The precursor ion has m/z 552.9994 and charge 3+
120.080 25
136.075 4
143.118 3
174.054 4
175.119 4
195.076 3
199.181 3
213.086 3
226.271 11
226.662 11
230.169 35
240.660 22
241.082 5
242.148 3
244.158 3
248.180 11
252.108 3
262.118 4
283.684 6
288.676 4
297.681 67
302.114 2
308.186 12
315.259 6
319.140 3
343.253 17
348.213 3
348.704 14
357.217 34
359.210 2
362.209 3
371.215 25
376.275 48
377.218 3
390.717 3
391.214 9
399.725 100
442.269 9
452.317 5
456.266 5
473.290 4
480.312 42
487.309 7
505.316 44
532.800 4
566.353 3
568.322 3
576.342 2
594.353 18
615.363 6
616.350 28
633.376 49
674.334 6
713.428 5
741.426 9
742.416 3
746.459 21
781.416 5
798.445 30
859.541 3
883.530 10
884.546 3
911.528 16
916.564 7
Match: (tmt)-IHNFGLIQEK(tmt) (firm, 99%)
Modifications: a TMT 6/10/11-plex tag on the N-terminus and a TMT 6/10/11-plex tag on K10; Elemental formula: C71[13C]8H127N17[15N]2O19; Intensity explained: 82%; Backbone bonds with an ion: 9 of 9; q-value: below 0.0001; Species: Homo sapiens
Peak assignments: 120.080: imm. F; 230.169: cleaved tag; 240.660: b2^2+; 242.148: int(IQ); 244.158: y2-H2O^2+; 252.108: int(HN); 262.118: int(NF); 288.676: b3-H2O^2+; 297.681: b3^2+; 308.186: y3-H2O^2+; 315.259: a1; 319.140: int(NFG); 343.253: b1; 362.209: b4-H2O^2+; 371.215: b4^2+; 376.275: y1; 390.717: b5-H2O^2+; 391.214: b5-NH3^2+; 399.725: b5^2+; 452.317: a2; 456.266: b6^2+; 480.312: b2; 487.309: y2-H2O; 505.316: y2; 568.322: b8-NH3^2+; 576.342: b3-H2O; 594.353: b3; 615.363: y3-H2O; 616.350: y3-NH3; 633.376: y3; 713.428: a4; 741.426: b4; 746.459: y4; 781.416: b5-NH3; 798.445: b5; 859.541: y5; 883.530: a6; 911.528: b6; 916.564: y6

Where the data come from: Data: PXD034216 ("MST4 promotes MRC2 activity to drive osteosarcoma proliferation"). Sample: Homo sapiens. Experimental condition: strain: SaOS-2; material: osteosarcoma cells; tmt mix: MST4 overexpression and empty vector control, three replicates each. enzyme=trypsin. Acquisition: HCD on Orbitrap Fusion.